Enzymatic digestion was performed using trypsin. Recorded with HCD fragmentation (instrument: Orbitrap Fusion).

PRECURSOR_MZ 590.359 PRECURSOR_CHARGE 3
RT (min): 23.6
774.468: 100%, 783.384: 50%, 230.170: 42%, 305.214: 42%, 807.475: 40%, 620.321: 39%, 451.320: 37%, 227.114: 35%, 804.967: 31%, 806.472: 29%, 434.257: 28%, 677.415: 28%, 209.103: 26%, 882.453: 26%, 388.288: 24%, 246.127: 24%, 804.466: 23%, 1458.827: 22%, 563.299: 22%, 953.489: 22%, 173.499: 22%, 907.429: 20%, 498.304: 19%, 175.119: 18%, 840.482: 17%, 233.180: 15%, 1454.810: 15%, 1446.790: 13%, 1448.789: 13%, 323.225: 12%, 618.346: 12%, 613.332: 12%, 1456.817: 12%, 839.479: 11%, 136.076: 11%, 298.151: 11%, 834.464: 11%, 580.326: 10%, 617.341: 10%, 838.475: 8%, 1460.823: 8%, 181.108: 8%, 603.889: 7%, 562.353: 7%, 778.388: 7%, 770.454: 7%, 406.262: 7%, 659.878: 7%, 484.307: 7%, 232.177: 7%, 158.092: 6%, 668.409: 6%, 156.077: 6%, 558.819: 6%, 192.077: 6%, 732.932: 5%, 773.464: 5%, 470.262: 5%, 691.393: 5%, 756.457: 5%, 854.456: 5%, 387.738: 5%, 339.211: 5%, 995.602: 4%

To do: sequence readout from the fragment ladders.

The 3+ precursor ion, m/z 590.359, has neutral mass 1768.055 Da.

From the C-terminus, the y series, with water plus one proton (19.018) as its origin:
y1 451.320: +432.302 = K(+304.21)
y3 677.415: +226.095 = tentatively E + P, order unknown
y4 774.468: +97.053 = P
Spacing between the final y ion and MH+: 994.59 = a stretch that the mass alone does not identify

b series, read from the N-terminus, starting from a proton (1.007):
b1 434.257: +433.250 = E with the terminal +304.21
b2 563.299: +129.042 = E
b3 995.602: +432.303 = K(+304.21)

Result: (+304.21)-EEK(+304.21)P[226.095]K(+304.21), incomplete where a mass is shown.

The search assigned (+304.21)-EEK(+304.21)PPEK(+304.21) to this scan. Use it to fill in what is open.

PE accounts for the 226.095 gap (calc. 226.095).
Whole peptide: calculated 1768.055 Da, measured 1768.055.

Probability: 98%
Fragment matches: 305.214 is intact tag, 339.211 is y(3)++, 387.738 is y(4)++, 406.262 is a(1), 434.257 is b(1), 451.320 is y(1), 498.304 is b(3)++, 562.353 is y(2)-H2O, 563.299 is b(2), 603.889 is y(5)++, 659.878 is b(6)++, 668.409 is y(6)++, 677.415 is y(3), 756.457 is y(4)-H2O, 774.468 is y(4), 995.602 is b(3)